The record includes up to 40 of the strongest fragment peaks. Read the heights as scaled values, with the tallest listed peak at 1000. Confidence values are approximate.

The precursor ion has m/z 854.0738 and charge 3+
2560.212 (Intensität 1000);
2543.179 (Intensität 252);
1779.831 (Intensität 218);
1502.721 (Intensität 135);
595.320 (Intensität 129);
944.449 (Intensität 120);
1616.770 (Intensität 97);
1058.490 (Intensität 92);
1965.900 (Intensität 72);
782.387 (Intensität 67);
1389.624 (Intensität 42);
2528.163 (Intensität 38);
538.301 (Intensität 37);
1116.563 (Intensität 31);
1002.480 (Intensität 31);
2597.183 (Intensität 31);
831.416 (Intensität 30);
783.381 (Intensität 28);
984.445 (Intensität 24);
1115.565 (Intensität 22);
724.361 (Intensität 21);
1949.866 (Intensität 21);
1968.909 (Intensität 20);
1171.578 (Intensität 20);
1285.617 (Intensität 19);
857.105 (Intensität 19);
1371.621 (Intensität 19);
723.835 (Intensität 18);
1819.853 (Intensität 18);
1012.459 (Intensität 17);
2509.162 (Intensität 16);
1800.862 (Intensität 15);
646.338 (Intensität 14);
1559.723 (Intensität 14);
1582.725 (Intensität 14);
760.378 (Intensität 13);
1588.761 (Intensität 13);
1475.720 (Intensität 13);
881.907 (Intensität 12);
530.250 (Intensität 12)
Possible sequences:
  THFFLNAGNLC(+57.02)NLNYGEGPK(+86.04)AH (90%)
Modifications: carbamidomethylation on C11 and hydroxyisobutyrylation on K20 | Precursor mass error: +1.2 ppm | Explained intensity: 76% | Bond coverage: 13 of 21 | Protein match: Sorting and assembly machinery component 50 homolog (Samm50, Q8BGH2) | Organism: Mus musculus | Specificity: one end was not made by the enzyme
Assignments:
  538.301 y4
  595.320 y5
  724.361 y6
  944.449 y8
  1058.490 y9
  1171.578 y10
  1285.617 y11
  646.338 b5
  760.378 b6
  831.416 b7
  1002.480 b9
  1115.565 b10
  1389.624 b12
  1502.721 b13
  1616.770 b14
  1779.831 b15
  1965.900 b17
  1371.621 b12-18
  881.907 b15-17^2
  1588.761 a14
  2560.212 parent

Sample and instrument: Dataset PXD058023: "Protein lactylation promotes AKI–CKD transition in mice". Taxonomy: Mus musculus. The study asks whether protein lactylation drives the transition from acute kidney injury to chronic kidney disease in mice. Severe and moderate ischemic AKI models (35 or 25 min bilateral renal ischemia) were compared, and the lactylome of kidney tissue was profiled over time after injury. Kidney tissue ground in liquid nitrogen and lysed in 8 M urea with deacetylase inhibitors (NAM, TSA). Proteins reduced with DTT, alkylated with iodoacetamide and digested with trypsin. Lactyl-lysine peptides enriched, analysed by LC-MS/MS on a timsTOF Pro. The sample: material: kidney. The protease used was trypsin. The experiment used timsTOF Pro as its mass spectrometer. Where isotope peaks gave a fragment's charge, it was converted to its singly charged m/z.